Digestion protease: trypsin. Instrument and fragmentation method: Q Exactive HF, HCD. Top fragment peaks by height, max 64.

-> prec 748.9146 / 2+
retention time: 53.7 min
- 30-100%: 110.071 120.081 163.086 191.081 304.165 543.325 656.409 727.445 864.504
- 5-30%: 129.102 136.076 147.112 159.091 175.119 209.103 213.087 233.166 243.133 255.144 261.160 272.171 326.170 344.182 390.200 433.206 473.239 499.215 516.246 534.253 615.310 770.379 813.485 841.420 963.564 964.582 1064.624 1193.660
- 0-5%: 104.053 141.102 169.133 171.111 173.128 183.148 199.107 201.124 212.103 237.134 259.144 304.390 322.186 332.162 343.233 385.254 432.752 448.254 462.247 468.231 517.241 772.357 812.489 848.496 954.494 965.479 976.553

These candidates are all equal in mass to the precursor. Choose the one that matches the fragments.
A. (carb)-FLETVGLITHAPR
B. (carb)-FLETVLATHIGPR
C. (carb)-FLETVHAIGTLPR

C

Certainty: 0.90
Fragment annotation:
y1: 175.119
y2: 272.171
y3: 385.254
y5: 543.325
y6: 656.409
y7: 727.445
y8: 864.504
y8²⁺: 432.752
y9: 963.564
y10: 1064.624
y11: 1193.660
b1: 191.081
b2: 304.165
b3: 433.206
b4: 534.253
b6: 770.379
b7: 841.420
b8: 954.494
y2-NH3: 255.144
b4-H2O: 516.246
b5-H2O: 615.310
a1: 163.086
internal IG: 171.111
internal TV-CO: 173.128
internal TV: 201.124
internal HA: 209.103
internal VH: 237.134
internal LE: 243.133
internal HAI: 322.186
internal LET-H2O: 326.170
internal LET: 344.182
immonium H: 110.071
immonium F: 120.081